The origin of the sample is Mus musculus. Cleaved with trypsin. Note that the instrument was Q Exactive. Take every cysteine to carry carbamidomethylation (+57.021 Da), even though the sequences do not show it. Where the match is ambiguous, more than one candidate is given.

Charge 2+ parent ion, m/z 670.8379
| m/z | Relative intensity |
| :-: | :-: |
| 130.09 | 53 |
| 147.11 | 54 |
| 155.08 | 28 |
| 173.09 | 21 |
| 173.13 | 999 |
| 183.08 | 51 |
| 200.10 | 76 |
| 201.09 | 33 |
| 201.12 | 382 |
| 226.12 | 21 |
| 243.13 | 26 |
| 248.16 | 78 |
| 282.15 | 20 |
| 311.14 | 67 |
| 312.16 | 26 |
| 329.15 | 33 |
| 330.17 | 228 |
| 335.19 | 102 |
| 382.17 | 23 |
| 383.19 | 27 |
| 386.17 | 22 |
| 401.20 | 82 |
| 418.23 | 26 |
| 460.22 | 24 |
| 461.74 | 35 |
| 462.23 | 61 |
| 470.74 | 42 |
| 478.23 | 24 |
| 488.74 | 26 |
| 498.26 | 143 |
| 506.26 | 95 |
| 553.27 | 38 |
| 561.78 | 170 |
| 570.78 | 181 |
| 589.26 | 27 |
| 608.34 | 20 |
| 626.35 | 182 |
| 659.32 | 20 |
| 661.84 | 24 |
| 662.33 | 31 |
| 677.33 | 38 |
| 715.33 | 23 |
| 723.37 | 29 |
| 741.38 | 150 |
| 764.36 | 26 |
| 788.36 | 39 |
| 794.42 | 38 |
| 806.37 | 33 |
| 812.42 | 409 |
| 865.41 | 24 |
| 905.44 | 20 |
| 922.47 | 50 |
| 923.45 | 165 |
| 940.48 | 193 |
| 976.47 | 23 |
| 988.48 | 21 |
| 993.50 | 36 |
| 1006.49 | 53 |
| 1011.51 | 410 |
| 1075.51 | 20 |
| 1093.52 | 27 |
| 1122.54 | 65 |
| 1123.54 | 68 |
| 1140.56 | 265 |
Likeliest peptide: SLEAQADKYSTK
Estimated probability: 0.99
Alternatives: none
Modifications: none
Molecular formula: C57H93N15O22
Calculated monoisotopic mass: 1339.6620 Da
Intensity explained: 92%
Cleavages seen: 10 of 11
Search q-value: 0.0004
Protein: Tropomyosin beta chain (Tpm2, P58774)
Organism: Mus musculus
Annotation:
130.09  y1-NH3+
147.11  y1+
173.09  int(EA-CO)
173.13  a2+
183.08  int(EA-H2O)
200.10  int(AQ)
201.09  int(EA)
201.12  b2+
243.13  int(LE)
248.16  y2+
311.14  int(EAQ-H2O)
312.16  b3-H2O+
329.15  int(EAQ)
330.17  b3+
335.19  y3+
383.19  b4-H2O+
386.17  int(AQAD)
401.20  b4+
461.74  y8-H2O++
462.23  y8-NH3++
470.74  y8++
478.23  int(ADKY)
498.26  y4+
506.26  y9++
561.78  y10-H2O++
570.78  y10++
608.34  y5-H2O+
626.35  y5+
661.84  prec-H2O++
662.33  prec-NH3++
715.33  b7+
723.37  y6-H2O+
741.38  y6+
812.42  y7+
922.47  y8-H2O+
923.45  y8-NH3+
940.48  y8+
988.48  b9-H2O+
993.50  y9-H2O+
1006.49  b9+
1011.51  y9+
1075.51  b10-H2O+
1093.52  b10+
1122.54  y10-H2O+
1123.54  y10-NH3+
1140.56  y10+